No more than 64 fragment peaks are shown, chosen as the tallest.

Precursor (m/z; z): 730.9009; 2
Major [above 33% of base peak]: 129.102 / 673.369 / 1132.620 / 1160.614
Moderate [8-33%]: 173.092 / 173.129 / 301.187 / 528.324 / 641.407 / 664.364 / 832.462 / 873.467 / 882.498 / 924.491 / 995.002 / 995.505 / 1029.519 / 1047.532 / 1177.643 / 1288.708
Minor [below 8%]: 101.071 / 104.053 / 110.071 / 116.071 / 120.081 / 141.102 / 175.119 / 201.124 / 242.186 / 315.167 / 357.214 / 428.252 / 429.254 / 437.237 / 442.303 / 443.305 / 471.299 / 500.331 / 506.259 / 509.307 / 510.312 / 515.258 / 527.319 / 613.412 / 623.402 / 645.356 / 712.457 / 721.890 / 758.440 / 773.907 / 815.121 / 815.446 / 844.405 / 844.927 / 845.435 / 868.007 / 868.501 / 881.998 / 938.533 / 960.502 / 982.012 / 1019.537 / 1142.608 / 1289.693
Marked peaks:
- y1, 116.071
- y2, 173.092
- y3, 301.187
- b5, 645.356
- b6, 758.440
- b7, 873.467
- b7^2+, 437.237
- b8, 960.502
- b9, 1047.532
- b10, 1160.614
- b11, 1288.708
- b12^2+, 673.369
- b9-H2O, 1029.519
- b10-H2O, 1142.608
- b12-H2O^2+, 664.364
- a9, 1019.537
- a10, 1132.620
- precursor-H2O^2+, 721.890
- int(SL-CO), 173.129
- int(SL), 201.124
- int(LK), 242.186
- M immonium, 104.053
- F immonium, 120.081
Peptide call: RPFLMIDSSLKGP
Confidence in the match: 0.99
Also possible: nothing close
Monoisotopic mass: 1459.7857 Da
Precursor error: +1.0 ppm
Share of listed intensity explained: 51%
Protein match: SecDF P1 head subdomain domain-containing protein (Amuc_2142, B2UPS2)
Position in protein: 482-494
Organism: Akkermansia muciniphila
Observed mass: 1459.787 Da
Order not shown by the fragments: R1-M5

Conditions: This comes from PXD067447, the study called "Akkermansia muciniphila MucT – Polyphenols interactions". Sampled organism(s): Akkermansia muciniphila ATCC BAA-835. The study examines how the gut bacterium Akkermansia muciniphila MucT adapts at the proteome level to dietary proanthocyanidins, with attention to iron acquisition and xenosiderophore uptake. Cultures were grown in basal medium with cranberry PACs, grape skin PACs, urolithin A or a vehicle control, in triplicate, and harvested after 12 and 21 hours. Sample conditions: strain: MucT (ATCC BAA-835); material: cells; medium: basal medium; treatment: vehicle control; time: 21 h. Peptides were generated by digestion with trypsin. Mass spectrometer Orbitrap Exploris 480, fragmentation HCD.